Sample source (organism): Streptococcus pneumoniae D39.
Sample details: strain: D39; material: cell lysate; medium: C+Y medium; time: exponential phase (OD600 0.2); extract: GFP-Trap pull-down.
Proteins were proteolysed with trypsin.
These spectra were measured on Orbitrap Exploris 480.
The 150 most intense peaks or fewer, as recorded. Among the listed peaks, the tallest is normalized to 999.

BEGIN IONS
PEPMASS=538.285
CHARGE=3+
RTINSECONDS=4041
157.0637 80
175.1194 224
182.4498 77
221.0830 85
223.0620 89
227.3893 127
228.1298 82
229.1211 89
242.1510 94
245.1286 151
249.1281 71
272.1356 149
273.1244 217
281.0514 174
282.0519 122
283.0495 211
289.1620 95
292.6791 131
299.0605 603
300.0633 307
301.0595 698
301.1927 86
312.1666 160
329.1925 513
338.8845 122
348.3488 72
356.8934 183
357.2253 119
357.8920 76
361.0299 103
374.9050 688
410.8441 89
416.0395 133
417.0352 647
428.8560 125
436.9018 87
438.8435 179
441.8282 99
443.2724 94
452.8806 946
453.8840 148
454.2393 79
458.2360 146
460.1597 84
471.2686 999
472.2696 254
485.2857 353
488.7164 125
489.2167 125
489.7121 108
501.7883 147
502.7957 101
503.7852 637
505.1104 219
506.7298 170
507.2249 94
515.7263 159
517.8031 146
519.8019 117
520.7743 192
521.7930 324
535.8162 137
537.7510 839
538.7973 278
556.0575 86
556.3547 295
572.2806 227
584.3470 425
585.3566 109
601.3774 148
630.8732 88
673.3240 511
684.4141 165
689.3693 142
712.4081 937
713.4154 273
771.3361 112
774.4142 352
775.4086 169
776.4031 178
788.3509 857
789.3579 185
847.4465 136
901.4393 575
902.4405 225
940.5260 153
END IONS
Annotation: 175.1194: y1+, 292.6791: b5++, 312.1666: y3-NH3+, 329.1925: y3+, 443.2724: a4+, 454.2393: b4-NH3+, 458.2360: y4+, 471.2686: b4+, 472.2696: b4+ 13C, 506.7298: y9-NH3++, 556.3547: a5+, 572.2806: y5+, 584.3470: b5+, 673.3240: y6+, 684.4141: a6+, 712.4081: b6+, 713.4154: b6+ 13C, 771.3361: y7-NH3+, 788.3509: y7+, 789.3579: y7+ 13C, 901.4393: y8+, 902.4405: y8+ 13C, 940.5260: b8+
Shortlist:
1) RSINLQIDTNEPGR [99%]
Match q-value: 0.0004
Measured neutral mass: 1611.833 Da